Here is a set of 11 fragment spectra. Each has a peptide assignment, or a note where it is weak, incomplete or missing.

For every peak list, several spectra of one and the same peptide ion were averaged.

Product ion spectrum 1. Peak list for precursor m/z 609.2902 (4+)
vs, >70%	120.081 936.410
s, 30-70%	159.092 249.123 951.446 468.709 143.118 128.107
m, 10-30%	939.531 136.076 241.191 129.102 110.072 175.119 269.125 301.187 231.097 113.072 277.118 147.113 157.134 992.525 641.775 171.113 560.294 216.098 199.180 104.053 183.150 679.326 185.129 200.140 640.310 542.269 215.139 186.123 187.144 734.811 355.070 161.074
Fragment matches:
imm M 104.05
imm H 110.07
a2 143.12
imm W 159.09
b2 171.11
y1 175.12
int. PGN 269.13
y7^2 468.71
y4 542.27
y10^2 641.78
y5 679.33
y11^2 734.81
y7 936.41
Proposed peptide: GLTELAPGNLWNTMPC(cam)HTHER [90%]
Modified residues: carbamidomethylation on C16
Source protein: 4-deoxy-L-threo-5-hexosulose-uronate ketol-isomerase (kduI, Q46938)
Protein's organism: Escherichia coli

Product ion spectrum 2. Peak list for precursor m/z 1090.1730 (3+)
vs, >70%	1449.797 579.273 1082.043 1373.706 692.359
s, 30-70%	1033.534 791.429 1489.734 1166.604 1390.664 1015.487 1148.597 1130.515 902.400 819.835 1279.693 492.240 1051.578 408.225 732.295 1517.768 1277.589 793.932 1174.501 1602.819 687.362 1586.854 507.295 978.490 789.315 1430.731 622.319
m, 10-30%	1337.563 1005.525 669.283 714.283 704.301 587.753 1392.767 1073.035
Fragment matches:
y4 408.23
y5 507.30
b9^2 587.75
y6 622.32
b10^2 669.28
y14^2 687.36
b12^2 819.84
y9 978.49
y11 1148.60
b9 1174.50
b10 1337.56
y14 1373.71
y25^2 1390.66
y15 1430.73
y16 1517.77
Proposed peptide: HDVHM(ox)IDFYYWDISGPGAGLENIDVGFGK [90%]
Modified residues: oxidation on M5
Source protein: Maltoporin (lamB, P02943)
Protein's organism: Escherichia coli

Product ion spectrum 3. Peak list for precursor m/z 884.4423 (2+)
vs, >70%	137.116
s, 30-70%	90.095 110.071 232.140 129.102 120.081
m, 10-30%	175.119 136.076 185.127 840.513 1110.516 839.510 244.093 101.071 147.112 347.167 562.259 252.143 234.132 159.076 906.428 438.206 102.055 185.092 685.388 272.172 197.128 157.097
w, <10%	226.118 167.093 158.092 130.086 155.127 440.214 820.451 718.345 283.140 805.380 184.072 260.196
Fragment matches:
imm Q 101.07
imm H 110.07
imm F 120.08
y1-H2O 129.10
y1-NH3 130.09
y1 147.11
b3-H2O 184.07
y2 260.20
Proposed peptide: GSGAFAHSSGIHQDGVLK [60%]

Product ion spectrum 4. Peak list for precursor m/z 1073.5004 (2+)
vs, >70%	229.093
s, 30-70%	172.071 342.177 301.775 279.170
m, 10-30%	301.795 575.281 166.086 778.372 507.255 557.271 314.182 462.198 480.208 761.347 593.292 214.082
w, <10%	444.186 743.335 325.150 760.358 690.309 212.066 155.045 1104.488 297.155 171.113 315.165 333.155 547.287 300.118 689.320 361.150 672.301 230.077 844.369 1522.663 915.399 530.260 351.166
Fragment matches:
y1 166.09
b3-H2O 214.08
int. NGG 229.09
y2 279.17
int. TVN-H2O 297.16
int. TVN 315.17
int. NGGL 342.18
b4-H2O 361.15
b5-H2O 462.20
b5 480.21
y5 507.26
b6-H2O 575.28
b6 593.29
b7-H2O 689.32
b7-NH3 690.31
b8-H2O 760.36
b8-NH3 761.35
b8 778.37
b12-H2O 1104.49
b16-H2O 1522.66
Proposed peptide: GSSFTLNAGDTATDTTVNGGLF [90%]
Modified residues: none
Source protein: Antigen 43 (flu, P39180)
Protein's organism: Escherichia coli

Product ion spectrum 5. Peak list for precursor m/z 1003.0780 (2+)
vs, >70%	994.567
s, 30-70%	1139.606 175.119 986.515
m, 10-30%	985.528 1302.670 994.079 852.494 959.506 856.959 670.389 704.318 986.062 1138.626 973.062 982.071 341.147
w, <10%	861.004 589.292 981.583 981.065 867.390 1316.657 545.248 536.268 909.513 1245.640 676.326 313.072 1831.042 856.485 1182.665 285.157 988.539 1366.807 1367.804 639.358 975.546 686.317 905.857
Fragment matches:
y1 175.12
b3 285.16
b6 639.36
y15-NH3^2 852.49
y15^2 861.00
y16-NH3^2 909.51
prec-H2O^2 994.08
prec-NH3^2 994.57
y10 1182.67
y12 1366.81
y12 iso1 1367.80
b17 1831.04
Proposed peptide: GLNPTRAIGHIKSMLLQR [60%]

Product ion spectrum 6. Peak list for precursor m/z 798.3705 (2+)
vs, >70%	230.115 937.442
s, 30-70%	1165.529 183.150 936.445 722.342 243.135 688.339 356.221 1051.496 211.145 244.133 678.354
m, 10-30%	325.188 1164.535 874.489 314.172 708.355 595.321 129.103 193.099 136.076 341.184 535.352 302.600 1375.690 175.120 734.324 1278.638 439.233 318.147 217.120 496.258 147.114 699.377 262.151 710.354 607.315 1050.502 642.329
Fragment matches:
imm Y 136.08
y1 175.12
a2 193.10
y2 262.15
b3 318.15
y4 496.26
y5 595.32
y12^2 688.34
y6 710.35
y8 936.45
y9 1050.50
y10 1165.53
y11 1278.64
y12 1375.69
Proposed peptide: GYPIN(deam)NPEDVAYSR [60%]; alternatively GYPINN(deam)PEDVAYSR [35%]
Source protein: Periplasmic murein peptide-binding protein MppA (mppA, P77348)
Protein's organism: Escherichia coli

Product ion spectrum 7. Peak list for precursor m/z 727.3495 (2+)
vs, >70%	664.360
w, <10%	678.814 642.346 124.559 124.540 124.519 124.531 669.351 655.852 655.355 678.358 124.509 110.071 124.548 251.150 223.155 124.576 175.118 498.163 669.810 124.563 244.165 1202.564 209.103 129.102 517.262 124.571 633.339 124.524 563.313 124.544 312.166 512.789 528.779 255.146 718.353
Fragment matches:
imm H 110.07
y1-H2O 129.10
a2 223.16
y2 244.17
b2 251.15
y5 517.26
prec-H2O^2 718.35
Proposed peptide: HLN(deam)TQLNN(deam)GESPK [45%]; alternatively HLNTQLN(deam)N(deam)GESPK [35%]; alternatively HLN(deam)TQLN(deam)NGESPK [5%]
Source protein: ADP-L-glycero-D-manno-heptose-6-epimerase (hldD, P67910)
Protein's organism: Escherichia coli

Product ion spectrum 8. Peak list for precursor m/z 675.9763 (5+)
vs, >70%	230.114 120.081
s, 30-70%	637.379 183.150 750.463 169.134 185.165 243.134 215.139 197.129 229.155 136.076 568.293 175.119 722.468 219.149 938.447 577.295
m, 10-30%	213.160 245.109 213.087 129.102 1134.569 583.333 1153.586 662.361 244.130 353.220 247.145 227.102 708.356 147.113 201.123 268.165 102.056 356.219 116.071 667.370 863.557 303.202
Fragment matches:
imm E 102.06
imm F 120.08
y1-H2O 129.10
y1 147.11
y2-NH3 229.16
y3 303.20
b6 637.38
y6 708.36
a7 722.47
b7 750.46
y8 938.45
y10 1134.57
Proposed peptide: GRPIVNLLPLEQDERITAILPVTEFEEGVK [90%]
Modified residues: none
Source protein: DNA gyrase subunit A (gyrA, P0AES4)
Protein's organism: Escherichia coli

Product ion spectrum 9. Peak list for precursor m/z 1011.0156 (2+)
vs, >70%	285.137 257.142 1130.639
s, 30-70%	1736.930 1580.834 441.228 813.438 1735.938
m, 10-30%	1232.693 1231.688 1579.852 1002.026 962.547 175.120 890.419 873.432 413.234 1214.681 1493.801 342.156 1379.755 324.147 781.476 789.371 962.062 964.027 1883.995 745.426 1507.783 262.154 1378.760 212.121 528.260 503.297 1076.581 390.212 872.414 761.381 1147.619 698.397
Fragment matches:
y1 175.12
a2 257.14
y2 262.15
b2 285.14
b3-H2O 324.15
b3 342.16
y3 390.21
a4 413.23
b4 441.23
y4 503.30
b5 528.26
y8 962.55
prec-H2O^2 1002.03
y10 1130.64
y11 1231.69
y11 iso1 1232.69
y12 1378.76
y12 iso1 1379.76
y17 1884.00
Proposed peptide: HFGVSN(deam)FTPAQFALLQSR [99%]
Modified residues: deamidation on N6
Source protein: Oxidoreductase YdhF (ydhF, P76187)
Protein's organism: Escherichia coli

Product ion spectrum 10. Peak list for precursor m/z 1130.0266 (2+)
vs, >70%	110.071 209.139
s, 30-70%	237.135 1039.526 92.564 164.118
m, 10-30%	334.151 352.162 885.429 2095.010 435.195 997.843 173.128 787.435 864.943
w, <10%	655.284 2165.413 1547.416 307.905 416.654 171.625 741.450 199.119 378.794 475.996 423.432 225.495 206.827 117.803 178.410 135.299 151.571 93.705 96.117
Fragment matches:
imm H 110.07
a2 209.14
b2 237.14
b3-H2O 334.15
b3 352.16
b4-H2O 435.20
b6 655.28
y6 787.44
y8 1039.53
Proposed peptide: HVDTVCISSYDHDNQRELK [90%]
Modified residues: none
Source protein: Xanthine-guanine phosphoribosyltransferase (gpt, P0A9M5)
Protein's organism: Escherichia coli

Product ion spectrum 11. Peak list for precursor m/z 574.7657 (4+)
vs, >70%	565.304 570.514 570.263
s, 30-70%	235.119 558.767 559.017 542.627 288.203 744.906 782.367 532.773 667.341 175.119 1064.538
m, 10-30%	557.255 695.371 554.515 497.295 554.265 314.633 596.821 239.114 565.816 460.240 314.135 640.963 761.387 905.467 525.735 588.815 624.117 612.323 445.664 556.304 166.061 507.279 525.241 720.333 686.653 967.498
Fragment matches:
y1 175.12
b2 239.11
y2 288.20
b5^2 314.63
b7^2 445.66
y9^2 532.77
prec-CH4SO^4 558.77
prec-CH4SO^4 iso1 559.02
prec-H2O^4 570.26
prec-NH3^4 570.51
y10^2 596.82
y16^3 640.96
y5 667.34
y17^3 686.65
y18^3 720.33
y13^2 761.39
y6 782.37
y9 1064.54
Proposed peptide: HTHHDM(ox)DVDKPGKDSYELR [99%]
Modified residues: oxidation on M6
Source protein: Molybdopterin-guanine dinucleotide biosynthesis adapter protein (mobB, P32125)
Protein's organism: Escherichia coli

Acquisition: The sample was obtained from Escherichia coli. MS2 fragmentation method: HCD.